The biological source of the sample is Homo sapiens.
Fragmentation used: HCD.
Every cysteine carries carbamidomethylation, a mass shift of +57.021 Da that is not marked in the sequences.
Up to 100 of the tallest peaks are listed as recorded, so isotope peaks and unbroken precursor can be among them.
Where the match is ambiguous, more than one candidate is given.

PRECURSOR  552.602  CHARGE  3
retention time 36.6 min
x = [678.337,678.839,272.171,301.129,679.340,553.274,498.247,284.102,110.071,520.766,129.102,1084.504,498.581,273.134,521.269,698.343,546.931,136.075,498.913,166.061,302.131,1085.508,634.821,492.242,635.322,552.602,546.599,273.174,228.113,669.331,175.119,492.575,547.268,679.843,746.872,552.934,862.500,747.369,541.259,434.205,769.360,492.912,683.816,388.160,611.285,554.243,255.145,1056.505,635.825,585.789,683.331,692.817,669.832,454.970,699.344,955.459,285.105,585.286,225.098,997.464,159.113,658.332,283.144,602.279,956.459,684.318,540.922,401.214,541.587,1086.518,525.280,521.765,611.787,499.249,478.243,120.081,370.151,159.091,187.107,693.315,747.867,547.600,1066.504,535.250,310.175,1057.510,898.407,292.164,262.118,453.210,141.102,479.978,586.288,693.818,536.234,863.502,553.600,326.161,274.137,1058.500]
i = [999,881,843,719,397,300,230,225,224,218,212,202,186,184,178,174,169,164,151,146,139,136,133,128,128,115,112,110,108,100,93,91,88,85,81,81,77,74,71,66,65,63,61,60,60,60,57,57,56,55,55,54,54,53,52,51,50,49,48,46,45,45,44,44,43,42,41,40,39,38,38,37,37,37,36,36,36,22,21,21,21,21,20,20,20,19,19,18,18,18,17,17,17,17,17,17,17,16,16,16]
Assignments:
y11++ 678.337
y11++ M+1 678.839
y2+ 272.171
b2+ 301.129
y11++ M+2 679.340
y12+++ 498.247
imm H 110.071
y8++ 520.766
y12+++ M+1 498.581
a2+ 273.134
y8++ M+1 521.269
y6+ 698.343
prec-NH3+++ 546.931
imm Y 136.075
y12+++ M+2 498.913
b2+ M+1 302.131
y10++ 634.821
y10++ M+1 635.322
prec+++ 552.602
prec-H2O+++ 546.599
y2+ M+1 273.174
y11-H2O++ 669.331
y1+ 175.119
prec-NH3+++ M+1 547.268
y11++ M+3 679.843
y12++ 746.872
prec+++ M+1 552.934
y12++ M+1 747.369
b11-H2O++ 683.816
b3+ 388.160
y2-NH3+ 255.145
y10++ M+2 635.825
y9++ M+1 585.789
b11++ 692.817
y11-H2O++ M+1 669.832
y6+ M+1 699.344
y9++ 585.286
internal-HS 225.098
internal-SV-CO 159.113
b11-H2O++ M+1 684.318
y3+ 401.214
y12+++ M+3 499.249
b3-H2O+ 370.151
imm W 159.091
internal-SV 187.107
b11++ M+1 693.315
y12++ M+2 747.867
prec-NH3+++ M+2 547.600
internal-HSVE 453.210
y9++ M+2 586.288
b11++ M+2 693.818
a2+ M+1 274.137
Leading candidate: YHSVEWRPAEEPR
Certainty: 0.99
Molecular formula: C74H106N22O22
Source protein: Procollagen galactosyltransferase 1 (COLGALT1, Q8NBJ5)
Residues: 112-124
Neutral mass: 1654.784 Da
Order taken from the database: W6-R7, P8-E10